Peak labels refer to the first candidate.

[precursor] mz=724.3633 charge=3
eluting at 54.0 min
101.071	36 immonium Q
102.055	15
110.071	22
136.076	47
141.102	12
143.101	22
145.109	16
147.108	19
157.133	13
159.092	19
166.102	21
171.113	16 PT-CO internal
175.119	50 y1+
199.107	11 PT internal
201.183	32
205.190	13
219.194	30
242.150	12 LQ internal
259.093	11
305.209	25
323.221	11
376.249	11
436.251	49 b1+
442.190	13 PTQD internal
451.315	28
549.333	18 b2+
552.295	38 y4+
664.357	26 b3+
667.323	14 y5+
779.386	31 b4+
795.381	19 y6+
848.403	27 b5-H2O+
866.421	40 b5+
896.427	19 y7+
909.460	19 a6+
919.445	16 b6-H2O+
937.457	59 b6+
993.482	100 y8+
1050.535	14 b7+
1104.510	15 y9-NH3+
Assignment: [iTRAQ8plex]-MLN[Deamidated]DSALQPTQDVFMR - 99%
PTMs: an iTRAQ 8-plex tag on the N-terminus and deamidation on N3; Elemental formula: C86[13C]7H151N24[15N]O30S2; Theoretical neutral mass: 2170.0705 Da; Share of listed intensity explained: 64%; Neutral mass: 2170.068 Da; Order taken from the database: V13-M15

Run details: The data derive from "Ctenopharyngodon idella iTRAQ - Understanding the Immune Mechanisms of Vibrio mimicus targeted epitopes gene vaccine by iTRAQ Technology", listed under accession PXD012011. The biological source of the sample is Ctenopharyngodon idella. The protease here was trypsin. The mass spectrometer used for acquisition was Q Exactive.